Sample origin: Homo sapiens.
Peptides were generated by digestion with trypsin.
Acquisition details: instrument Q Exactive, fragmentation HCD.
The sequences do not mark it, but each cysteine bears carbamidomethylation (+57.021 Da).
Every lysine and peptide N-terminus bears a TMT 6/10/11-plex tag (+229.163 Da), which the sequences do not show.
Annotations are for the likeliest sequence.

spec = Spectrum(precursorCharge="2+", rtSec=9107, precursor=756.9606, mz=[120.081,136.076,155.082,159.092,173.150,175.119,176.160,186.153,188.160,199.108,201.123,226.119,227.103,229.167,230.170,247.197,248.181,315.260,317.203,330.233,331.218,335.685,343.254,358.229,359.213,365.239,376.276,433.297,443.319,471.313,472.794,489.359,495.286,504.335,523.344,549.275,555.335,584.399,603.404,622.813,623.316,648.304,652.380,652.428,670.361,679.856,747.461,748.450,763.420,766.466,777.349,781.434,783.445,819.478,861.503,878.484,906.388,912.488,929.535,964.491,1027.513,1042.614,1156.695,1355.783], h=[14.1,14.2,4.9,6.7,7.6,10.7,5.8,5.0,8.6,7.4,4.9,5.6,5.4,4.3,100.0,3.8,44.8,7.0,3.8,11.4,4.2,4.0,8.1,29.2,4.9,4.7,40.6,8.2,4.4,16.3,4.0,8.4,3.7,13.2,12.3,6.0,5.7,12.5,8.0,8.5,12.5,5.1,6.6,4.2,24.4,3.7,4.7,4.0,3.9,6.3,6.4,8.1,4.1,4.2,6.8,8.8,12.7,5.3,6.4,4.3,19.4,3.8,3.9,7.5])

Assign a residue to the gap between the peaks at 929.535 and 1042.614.
A gap of 113.079 fits leucine or isoleucine (L/I), residue mass 113.084.

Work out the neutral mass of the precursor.
1511.907 Da, which is the difference m/z − 1.00728 multiplied by 2.

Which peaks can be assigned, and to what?
* 136.076 = imm. Y
* 230.170 = intact tag
* 330.233 = a1
* 358.229 = b1
* 376.276 = y1
* 443.319 = a2
* 471.313 = b2
* 489.359 = y2
* 584.399 = b3
* 652.428 = y3
* 747.461 = b4
* 748.450 = precursor-NH3²⁺
* 766.466 = y4
* 861.503 = b5
* 929.535 = y5
* 1042.614 = y6

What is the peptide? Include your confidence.
1. QILYNYLK	99%

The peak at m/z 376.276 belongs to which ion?
The signal at m/z 376.276 is annotated y1: the last residue (K), charge 1+.

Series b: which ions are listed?
b1, b2, b3, b4 and b5.

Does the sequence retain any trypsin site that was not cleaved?
No.